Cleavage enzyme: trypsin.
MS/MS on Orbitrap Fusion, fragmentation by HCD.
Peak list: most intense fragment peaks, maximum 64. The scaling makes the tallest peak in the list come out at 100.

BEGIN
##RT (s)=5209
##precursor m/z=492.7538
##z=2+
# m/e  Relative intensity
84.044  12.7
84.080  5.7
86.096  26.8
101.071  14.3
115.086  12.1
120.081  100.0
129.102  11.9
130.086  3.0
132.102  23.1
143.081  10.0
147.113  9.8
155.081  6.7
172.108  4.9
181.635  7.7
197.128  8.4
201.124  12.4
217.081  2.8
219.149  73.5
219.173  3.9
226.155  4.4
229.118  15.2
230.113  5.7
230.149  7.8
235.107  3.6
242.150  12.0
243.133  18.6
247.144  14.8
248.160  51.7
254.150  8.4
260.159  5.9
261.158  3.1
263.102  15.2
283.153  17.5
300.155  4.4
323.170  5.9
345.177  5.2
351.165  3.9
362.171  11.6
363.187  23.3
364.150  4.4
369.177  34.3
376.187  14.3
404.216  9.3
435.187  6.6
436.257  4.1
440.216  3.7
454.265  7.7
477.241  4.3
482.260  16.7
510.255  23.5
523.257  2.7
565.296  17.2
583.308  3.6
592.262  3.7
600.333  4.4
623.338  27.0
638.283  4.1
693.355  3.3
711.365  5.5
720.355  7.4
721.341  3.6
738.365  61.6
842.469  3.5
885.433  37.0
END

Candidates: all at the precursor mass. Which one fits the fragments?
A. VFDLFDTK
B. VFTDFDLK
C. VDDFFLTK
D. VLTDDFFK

Chosen: A (VFDLFDTK). b and y ions matched in the spectrum: 9 for A, 4 for B, 3 for C and 2 for D.

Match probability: 0.99
Marked peaks:
imm(K-NH3)	84.080
imm(L/I)	86.096
imm(F)	120.081
y1-H2O	129.102
y1-NH3	130.086
y1	147.113
int. DL-CO	201.124
int. DT	217.081
a2	219.149
int. DL	229.118
y2-H2O	230.149
int. FD-CO	235.107
b2	247.144
y2	248.160
int. LF	261.158
int. FD	263.102
y3-H2O	345.177
b3	362.171
y3	363.187
int. FDT	364.150
int. FDL	376.187
y4	510.255
int. FDLF	523.257
y5	623.338
y6-H2O	720.355
y6-NH3	721.341
y6	738.365
y7	885.433